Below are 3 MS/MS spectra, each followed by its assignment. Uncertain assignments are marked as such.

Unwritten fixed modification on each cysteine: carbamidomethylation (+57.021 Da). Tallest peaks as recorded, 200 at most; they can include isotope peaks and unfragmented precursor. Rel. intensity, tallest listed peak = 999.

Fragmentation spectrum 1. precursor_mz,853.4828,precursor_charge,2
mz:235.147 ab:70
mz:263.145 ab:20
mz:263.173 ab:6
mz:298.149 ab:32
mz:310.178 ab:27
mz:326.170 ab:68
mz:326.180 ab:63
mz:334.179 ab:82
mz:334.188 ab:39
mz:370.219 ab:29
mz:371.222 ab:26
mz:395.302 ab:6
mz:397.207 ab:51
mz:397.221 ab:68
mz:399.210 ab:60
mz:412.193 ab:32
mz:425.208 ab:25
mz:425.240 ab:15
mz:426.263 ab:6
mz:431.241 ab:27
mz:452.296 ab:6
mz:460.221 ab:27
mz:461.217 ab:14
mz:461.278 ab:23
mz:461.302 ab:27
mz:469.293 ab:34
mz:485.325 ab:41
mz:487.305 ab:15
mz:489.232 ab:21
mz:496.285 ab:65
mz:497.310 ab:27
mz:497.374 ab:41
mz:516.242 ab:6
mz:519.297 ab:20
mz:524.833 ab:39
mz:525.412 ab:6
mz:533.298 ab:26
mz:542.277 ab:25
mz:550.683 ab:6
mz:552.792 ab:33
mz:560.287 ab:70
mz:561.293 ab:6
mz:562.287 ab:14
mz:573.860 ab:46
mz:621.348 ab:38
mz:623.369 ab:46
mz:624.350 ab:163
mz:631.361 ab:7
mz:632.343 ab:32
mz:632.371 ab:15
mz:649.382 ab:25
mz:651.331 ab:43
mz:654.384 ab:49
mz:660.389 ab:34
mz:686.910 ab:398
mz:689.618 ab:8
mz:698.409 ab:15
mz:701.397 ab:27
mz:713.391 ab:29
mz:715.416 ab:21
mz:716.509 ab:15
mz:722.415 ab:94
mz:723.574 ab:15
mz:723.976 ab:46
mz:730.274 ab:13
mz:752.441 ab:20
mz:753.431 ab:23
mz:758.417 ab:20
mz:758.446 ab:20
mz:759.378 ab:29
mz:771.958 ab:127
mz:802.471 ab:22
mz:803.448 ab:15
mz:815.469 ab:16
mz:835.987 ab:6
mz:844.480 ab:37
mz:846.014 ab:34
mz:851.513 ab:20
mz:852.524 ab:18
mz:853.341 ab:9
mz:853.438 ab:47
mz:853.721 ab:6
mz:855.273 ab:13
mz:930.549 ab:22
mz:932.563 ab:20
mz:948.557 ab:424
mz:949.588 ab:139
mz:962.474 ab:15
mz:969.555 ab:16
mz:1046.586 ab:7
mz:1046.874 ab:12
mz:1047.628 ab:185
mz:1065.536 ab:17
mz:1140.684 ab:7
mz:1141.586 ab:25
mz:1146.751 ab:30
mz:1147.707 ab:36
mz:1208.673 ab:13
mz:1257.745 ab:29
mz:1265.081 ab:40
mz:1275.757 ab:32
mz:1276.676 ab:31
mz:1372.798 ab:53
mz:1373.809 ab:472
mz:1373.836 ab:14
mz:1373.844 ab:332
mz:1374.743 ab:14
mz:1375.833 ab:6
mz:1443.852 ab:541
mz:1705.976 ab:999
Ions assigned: 461.28 y5, 624.35 y6 +Y, 752.44 y7 +K, 851.51 y8 +V, 426.26 y8^2, 948.56 y9 +P, 1047.63 y10 +V, 573.86 y11^2 +V, 1275.76 y12 +E, 1372.80 y13 +P, 686.91 y13^2, 1443.85 y14 +A, 722.42 y14^2, 771.96 y15^2 +V, 263.15 b2 +YV, 334.18 b3 +A, 431.24 b4 +P, 560.29 b5 +E, 758.42 b7 +VV, 930.55 y9-H2O, 1257.75 y12-H2O, 542.28 b5-H2O, 533.30 b10-NH3^2, 235.15 a2, 844.48 precursor-H2O^2, 1705.98 precursor, 561.29 b5 iso1, 852.52 y8 iso1
Top candidate: YVAPEVVPVKYGGLSK 0.99
Matched intensity: 55%
Measured neutral mass: 1704.951 Da
Residues whose order the peaks leave open: G12-K16

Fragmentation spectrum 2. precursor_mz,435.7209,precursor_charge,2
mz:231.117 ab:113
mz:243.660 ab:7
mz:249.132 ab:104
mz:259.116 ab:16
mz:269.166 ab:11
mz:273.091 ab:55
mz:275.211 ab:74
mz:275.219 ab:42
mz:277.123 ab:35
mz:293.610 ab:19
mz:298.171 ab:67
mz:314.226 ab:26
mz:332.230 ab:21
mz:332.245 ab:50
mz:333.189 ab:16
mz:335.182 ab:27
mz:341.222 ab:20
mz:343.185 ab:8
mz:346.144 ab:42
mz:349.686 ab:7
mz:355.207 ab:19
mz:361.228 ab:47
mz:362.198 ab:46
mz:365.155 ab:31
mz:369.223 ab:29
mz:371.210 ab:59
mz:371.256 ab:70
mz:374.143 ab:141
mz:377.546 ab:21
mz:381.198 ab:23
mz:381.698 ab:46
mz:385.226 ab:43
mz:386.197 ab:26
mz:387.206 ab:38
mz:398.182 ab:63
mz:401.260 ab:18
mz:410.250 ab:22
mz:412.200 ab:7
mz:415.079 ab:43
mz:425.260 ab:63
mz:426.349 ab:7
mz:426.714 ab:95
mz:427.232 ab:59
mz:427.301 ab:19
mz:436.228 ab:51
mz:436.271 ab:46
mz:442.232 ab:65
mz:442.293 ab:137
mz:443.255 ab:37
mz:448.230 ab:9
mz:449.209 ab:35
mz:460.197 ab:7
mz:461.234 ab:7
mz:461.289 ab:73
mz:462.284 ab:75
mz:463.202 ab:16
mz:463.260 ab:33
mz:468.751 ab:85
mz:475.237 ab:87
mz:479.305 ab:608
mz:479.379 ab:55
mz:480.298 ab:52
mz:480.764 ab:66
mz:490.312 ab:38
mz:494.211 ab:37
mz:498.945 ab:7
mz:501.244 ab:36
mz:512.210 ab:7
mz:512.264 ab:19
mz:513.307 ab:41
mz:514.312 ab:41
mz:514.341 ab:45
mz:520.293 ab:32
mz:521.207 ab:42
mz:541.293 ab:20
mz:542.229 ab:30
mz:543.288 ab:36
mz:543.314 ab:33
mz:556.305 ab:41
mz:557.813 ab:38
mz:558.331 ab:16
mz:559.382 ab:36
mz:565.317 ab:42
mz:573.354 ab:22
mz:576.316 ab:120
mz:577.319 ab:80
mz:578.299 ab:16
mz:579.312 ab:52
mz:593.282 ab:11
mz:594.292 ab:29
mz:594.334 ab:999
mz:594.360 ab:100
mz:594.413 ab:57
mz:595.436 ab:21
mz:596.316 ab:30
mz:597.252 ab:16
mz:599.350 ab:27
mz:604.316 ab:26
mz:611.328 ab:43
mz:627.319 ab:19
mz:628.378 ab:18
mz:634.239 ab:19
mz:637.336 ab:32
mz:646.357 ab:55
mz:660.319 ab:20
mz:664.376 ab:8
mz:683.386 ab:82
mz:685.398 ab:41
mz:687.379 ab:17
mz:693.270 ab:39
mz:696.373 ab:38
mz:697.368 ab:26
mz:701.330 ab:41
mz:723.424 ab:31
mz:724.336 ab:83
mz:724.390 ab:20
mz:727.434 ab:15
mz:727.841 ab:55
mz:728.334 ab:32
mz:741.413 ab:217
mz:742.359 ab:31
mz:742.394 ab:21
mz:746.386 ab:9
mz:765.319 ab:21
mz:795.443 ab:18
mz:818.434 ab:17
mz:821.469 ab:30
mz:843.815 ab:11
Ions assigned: 275.21 y2 +KK, 332.23 y3 +G, 479.31 y4 +F, 594.33 y5 +D, 741.41 y6 +F, 371.21 y6^2, 277.12 b2 +EF, 724.34 b6, 462.28 y4-NH3, 576.32 y5-H2O, 362.20 y6-H2O^2, 259.12 b2-H2O, 374.14 b3-H2O, 521.21 b4-H2O, 426.71 precursor-H2O^2, 577.32 y5-H2O iso1
Top candidate: EFDFGKK 0.95
Matched intensity: 41%
Measured neutral mass: 869.427 Da
Residues whose order the peaks leave open: none

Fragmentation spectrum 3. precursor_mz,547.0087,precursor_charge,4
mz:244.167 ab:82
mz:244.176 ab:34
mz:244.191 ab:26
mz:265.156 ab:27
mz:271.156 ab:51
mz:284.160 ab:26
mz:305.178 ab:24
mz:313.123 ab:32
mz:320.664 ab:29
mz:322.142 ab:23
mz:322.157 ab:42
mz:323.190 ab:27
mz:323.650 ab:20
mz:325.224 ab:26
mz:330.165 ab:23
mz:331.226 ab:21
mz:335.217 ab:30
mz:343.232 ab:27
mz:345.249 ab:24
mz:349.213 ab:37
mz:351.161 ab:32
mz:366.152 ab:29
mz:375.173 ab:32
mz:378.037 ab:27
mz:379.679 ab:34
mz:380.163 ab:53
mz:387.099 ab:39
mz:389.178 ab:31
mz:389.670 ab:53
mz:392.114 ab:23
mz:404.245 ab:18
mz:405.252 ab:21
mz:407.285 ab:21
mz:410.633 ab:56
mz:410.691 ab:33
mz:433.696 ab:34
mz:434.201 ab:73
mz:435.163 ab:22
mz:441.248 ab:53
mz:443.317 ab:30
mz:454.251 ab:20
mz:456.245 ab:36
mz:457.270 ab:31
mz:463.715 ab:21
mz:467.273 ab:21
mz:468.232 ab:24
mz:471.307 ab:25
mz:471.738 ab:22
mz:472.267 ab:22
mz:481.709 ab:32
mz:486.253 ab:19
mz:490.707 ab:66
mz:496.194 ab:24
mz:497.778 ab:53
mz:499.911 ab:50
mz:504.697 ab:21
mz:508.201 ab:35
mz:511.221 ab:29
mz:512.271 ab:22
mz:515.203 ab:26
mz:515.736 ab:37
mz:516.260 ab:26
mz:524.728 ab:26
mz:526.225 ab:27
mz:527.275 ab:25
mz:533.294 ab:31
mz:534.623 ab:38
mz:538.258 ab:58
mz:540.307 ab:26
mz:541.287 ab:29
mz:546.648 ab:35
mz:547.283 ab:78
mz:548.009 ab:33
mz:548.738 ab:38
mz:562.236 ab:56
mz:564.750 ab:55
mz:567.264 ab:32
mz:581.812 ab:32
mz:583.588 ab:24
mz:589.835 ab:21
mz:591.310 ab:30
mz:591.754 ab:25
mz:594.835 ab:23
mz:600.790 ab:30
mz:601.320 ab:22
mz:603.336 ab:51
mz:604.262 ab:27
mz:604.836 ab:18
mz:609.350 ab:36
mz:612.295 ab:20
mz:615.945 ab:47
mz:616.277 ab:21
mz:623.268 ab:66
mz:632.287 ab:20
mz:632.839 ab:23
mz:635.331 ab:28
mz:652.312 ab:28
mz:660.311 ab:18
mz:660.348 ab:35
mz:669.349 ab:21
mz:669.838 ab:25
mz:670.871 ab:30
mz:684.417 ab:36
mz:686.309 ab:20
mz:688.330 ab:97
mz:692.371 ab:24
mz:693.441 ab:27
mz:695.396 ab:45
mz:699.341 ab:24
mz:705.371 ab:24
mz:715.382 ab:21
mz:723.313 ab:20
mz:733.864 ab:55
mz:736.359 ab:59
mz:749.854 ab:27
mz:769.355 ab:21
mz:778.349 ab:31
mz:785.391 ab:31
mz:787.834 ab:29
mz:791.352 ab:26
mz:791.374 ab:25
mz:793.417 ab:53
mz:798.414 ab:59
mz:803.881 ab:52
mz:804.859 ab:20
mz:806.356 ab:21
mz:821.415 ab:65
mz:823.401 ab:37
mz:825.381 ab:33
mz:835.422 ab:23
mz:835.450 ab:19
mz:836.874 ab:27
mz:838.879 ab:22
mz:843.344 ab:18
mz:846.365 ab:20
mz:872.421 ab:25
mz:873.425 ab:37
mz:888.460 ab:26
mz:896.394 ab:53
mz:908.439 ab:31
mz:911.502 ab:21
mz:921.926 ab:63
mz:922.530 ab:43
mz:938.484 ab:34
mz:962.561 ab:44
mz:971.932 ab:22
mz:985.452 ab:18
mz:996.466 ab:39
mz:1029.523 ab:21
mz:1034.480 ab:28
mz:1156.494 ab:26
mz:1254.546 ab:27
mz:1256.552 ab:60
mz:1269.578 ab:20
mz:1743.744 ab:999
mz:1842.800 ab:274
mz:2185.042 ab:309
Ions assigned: 244.17 y2 +PK, 343.23 y3 +V, 467.27 y8^2, 669.35 y11^2 +CLM, 499.91 y12^3 +C, 567.26 y14^3 +MA, 323.19 b3 +HGK, 486.25 b4 +Y, 688.33 b6 +MA, 504.70 b8^2 +CC, 1743.74 b14, 1842.80 b15 +V, 325.22 y3-H2O, 540.31 y5-NH3, 660.35 y11-H2O^2, 305.18 b3-H2O, 468.23 b4-H2O, 496.19 b8-NH3^2, 806.36 b13-NH3^2, 2185.04 precursor, 366.15 int YMA
Top candidate: HGKYMACCLMYRGDVVPK 0.75
Measured neutral mass: 2184.006 Da

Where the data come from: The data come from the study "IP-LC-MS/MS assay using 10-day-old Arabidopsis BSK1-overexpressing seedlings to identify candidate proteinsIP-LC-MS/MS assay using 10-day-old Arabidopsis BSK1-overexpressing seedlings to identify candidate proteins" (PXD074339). Sample from Arabidopsis thaliana. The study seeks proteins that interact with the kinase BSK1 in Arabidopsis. Seedling proteins extracted in sucrose/Tris buffer, anti-GFP magnetic bead immunoprecipitation, DTT reduction, iodoacetamide alkylation, trypsin digestion; Easy-nLC 1200 coupled to timsTOF Pro LC-MS/MS. The sample: material: seedlings; time: 10 days; extract: anti-GFP immunoprecipitation. Protease used: trypsin. Spectra from timsTOF Pro, fragmentation method CID.